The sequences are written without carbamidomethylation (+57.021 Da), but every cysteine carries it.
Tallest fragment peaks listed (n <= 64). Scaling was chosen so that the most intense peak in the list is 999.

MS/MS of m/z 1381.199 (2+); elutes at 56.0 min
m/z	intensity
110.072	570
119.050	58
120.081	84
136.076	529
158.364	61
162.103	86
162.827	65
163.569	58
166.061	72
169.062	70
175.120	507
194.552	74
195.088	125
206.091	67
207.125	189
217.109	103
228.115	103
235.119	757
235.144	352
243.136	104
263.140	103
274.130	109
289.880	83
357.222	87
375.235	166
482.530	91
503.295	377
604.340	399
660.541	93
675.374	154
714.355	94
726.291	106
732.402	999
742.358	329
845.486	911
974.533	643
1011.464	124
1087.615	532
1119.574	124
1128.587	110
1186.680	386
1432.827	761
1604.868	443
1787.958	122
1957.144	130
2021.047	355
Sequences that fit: {"YVGSTPHGTEQGDFVVLELGATGASLR": 0.99}
Calculated mass: 2760.3719 Da; Backbone bonds with an ion: 14 of 26; Taxon: Homo sapiens; Precursor neutral mass: 2760.383 Da; Residues the ladder does not order: Y1-V2, G3-H7, G8-Q11, G12-D13, F14-V15, G23-A24, S25-L26
Fragment annotation:
- y8, 732.40
- y9, 845.49
- y14, 1432.83
- PH internal, 235.12
- y10, 974.53
- H immonium, 110.07
- y11, 1087.62
- Y immonium, 136.08
- y1, 175.12
- y16, 1604.87
- y6, 604.34
- y12, 1186.68
- y5, 503.30
- a2, 235.14
- b7, 742.36
- PH-CO internal, 207.13
- y3, 375.24
- y7, 675.37
- HG internal, 195.09
- b10-H2O, 1011.46
- LE internal, 243.14
- b2, 263.14
- a7, 714.36
- y3-H2O, 357.22
- F immonium, 120.08

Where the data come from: The analysed material came from Homo sapiens. Precursor fragmentation: HCD.